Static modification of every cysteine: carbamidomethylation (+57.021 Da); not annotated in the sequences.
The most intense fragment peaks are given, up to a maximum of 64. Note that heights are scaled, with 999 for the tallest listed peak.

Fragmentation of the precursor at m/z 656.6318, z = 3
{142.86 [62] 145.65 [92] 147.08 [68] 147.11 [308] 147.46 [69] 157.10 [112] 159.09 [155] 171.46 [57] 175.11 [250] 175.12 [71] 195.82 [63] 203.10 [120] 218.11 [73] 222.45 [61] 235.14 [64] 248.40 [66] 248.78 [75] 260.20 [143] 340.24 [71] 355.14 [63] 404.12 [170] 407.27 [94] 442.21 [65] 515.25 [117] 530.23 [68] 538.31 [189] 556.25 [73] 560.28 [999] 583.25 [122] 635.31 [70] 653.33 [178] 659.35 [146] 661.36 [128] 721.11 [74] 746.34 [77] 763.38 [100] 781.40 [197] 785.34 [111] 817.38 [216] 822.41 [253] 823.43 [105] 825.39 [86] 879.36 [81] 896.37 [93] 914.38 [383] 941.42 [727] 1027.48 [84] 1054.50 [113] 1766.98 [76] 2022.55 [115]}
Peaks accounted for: 147.11 y1 +K, 260.20 y2 +L, 407.27 y3 +F, 538.31 y4 +M, 653.33 y5 +D, 781.40 y6 +Q, 941.42 y7 +C, 1054.50 y8 +I, 203.10 b2 +TT, 785.34 b7, 914.38 b8 +E, 1027.48 b9 +I, 763.38 y6-18, 896.37 b8-18, 175.11 a2, 404.12 int(CQD)
Candidates:
1. TTTDHQTEICQDMFLK [0.99]
Molecular formula: C82H130N22O30S2; Monoisotopic mass: 1966.8765 Da; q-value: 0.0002; Taxon: Caenorhabditis elegans; Neutral mass: 1966.874 Da

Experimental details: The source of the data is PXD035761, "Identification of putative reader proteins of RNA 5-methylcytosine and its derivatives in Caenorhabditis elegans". In terms of species, the sample is from Caenorhabditis elegans. Experimental condition: material: whole worm lysate, RNA bait pulldown; time: gravid adult; medium: NGM plates with E. coli HB101. The peptides come from proteins digested with trypsin. Recorded on Q Exactive. Processing: isotope clusters collapsed and converted to charge 1; other peaks left as measured.